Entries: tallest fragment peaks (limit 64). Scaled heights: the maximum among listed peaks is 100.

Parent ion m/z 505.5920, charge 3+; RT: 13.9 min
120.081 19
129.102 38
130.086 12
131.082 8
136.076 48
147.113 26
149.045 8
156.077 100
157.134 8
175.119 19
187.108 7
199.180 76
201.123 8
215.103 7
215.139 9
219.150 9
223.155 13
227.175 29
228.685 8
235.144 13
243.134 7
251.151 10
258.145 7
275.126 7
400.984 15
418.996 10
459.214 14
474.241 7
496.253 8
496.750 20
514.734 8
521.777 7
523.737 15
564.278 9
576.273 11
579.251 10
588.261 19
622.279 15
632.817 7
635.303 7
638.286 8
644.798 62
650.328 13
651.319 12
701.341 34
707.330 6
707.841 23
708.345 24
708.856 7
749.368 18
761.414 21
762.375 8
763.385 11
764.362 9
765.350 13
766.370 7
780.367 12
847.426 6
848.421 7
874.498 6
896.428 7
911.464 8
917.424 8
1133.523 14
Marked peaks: 156.08: y(1), 651.32: y(5), 780.37: y(6), 917.42: y(7), 459.21: y(7)++, 523.74: y(8)++, 588.26: y(9)++, 644.80: y(10)++, 701.34: y(11)++, 227.18: b(2), 275.13: y(2)-H2O, 514.73: y(8)-H2O++, 579.25: y(9)-H2O++, 199.18: a(2), 496.25: int(KETH)
Proposed peptide: ILLEEHEKETHH
How sure: 99%
Modifications: none | Mass error: +1.1 ppm | Explained intensity: 40% | Neutral mass: 1513.754 Da | Order taken from the database: K8-H11

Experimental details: Enzymatic digestion was performed using trypsin. MS/MS on Q Exactive HF, fragmentation by HCD.